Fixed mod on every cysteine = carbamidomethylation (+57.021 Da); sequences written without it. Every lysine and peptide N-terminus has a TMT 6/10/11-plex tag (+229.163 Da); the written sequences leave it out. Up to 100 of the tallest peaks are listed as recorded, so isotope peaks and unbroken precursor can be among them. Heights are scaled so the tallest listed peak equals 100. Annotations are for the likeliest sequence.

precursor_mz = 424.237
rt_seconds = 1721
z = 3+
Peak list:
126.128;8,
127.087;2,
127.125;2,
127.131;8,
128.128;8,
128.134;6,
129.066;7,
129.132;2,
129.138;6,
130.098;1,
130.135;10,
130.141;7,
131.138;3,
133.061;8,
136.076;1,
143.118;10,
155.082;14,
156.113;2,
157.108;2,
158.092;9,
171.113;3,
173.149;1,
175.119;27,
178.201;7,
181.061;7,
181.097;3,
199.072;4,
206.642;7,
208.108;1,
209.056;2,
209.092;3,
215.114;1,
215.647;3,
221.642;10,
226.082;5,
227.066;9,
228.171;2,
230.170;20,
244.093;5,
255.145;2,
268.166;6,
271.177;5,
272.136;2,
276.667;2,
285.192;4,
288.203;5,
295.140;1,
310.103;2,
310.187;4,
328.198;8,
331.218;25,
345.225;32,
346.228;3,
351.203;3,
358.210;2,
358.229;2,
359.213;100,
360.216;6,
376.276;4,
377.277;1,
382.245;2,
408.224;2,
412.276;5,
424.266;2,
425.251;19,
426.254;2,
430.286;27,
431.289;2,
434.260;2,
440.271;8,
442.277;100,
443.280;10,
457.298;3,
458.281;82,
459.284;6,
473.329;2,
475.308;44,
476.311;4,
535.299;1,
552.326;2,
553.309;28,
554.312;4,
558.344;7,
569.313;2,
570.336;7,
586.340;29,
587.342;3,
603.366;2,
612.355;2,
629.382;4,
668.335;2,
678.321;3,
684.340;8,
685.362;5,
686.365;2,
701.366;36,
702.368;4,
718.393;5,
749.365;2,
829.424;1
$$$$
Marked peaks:
y(1): 175.12
y(2): 288.20
y(3): 345.23
y(4): 442.28
y(4)²⁺: 221.64
y(5): 570.34
y(6): 685.36
b(1): 359.21
b(2): 458.28
b(3): 586.34
b(4): 701.37
b(5): 829.42
y(1)-H2O: 157.11
y(1)-NH3: 158.09
y(2)-NH3: 271.18
y(3)-NH3: 328.20
y(4)-H2O: 424.27
y(5)-NH3: 553.31
y(6)-NH3: 668.34
b(2)-H2O: 440.27
b(3)-NH3: 569.31
b(4)-NH3: 684.34
a(1): 331.22
a(2): 430.29
a(3): 558.34
PG-CO internal: 127.09
GL-CO internal: 143.12
PG internal: 155.08
GL internal: 171.11
QD internal: 244.09
PGL internal: 268.17
intact tag: 230.17
tag reporter: 126.13
tag reporter: 127.13
tag reporter: 127.13
tag reporter: 128.13
tag reporter: 128.13
tag reporter: 129.13
tag reporter: 129.14
tag reporter: 130.14
tag reporter: 130.14
tag reporter: 131.14
y(3) iso1: 346.23
b(1) iso1: 360.22
a(2) iso1: 431.29
y(4) iso1: 443.28
b(2) iso1: 459.28
y(5)-NH3 iso1: 554.31
b(3) iso1: 587.34
y(6) iso1: 686.37
b(4) iso1: 702.37
Match: EVQDQPGLR
Estimated confidence: 99%
Elemental formula: C51[13C]4H92N15[15N]O18
Theoretical neutral mass: 1269.6880 Da
Bond coverage: 8 of 8
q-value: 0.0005
Protein match: GDH/6PGL endoplasmic bifunctional protein (H6pd, Q8CFX1)
Protein positions: 427-435
Organism: Mus musculus

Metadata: Sampled organism(s): Mus musculus. Conditions of this sample: run type: fraction series; material: liver; genotype: Hlcs floxed; time: 24 h fasted; tmt mix: eGFP-injected control and iCre-injected Hlcs liver knockout; fraction: 3. Proteins were subjected to digestion with trypsin. The peptide ions were fragmented by HCD; the mass spectrometer was Orbitrap Fusion Lumos.